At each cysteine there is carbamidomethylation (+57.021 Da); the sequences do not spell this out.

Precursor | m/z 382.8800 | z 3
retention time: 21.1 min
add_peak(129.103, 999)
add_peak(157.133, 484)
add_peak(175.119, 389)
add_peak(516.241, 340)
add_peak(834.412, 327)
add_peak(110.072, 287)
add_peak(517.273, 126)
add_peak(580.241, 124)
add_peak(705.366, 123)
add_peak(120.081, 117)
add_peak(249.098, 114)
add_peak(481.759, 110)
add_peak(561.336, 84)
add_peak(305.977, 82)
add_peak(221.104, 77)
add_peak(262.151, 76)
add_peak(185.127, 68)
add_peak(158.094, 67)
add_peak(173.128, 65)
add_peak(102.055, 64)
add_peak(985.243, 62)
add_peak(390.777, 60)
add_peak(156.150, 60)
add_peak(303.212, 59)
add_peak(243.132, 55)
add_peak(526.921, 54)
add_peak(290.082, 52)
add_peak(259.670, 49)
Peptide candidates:
1) IAKECIEKR (prob. 0.99)
Protein match: PX domain-containing protein kinase-like protein (PXK, Q7Z7A4) | Observed mass: 1145.618 Da | Stretches of unproven order: C5-E7
What each peak is: 157.133 a2; 175.119 y1; 834.412 y6; 517.273 y8++; 705.366 y5; 481.759 y7++; 185.127 b2; 158.094 y1-NH3; 102.055 imm E; 303.212 y2

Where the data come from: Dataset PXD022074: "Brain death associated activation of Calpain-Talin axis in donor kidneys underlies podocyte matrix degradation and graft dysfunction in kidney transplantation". The biological source of the sample is Homo sapiens. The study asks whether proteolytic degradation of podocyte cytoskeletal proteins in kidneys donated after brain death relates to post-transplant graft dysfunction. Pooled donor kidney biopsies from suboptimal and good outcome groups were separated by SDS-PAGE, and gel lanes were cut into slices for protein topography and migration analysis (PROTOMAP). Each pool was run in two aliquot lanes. Experimental condition: run type: fraction series; material: kidney cortex biopsy, pooled; fraction: gel slice 10. The proteins underwent trypsin digestion. Instrument: Q Exactive HF.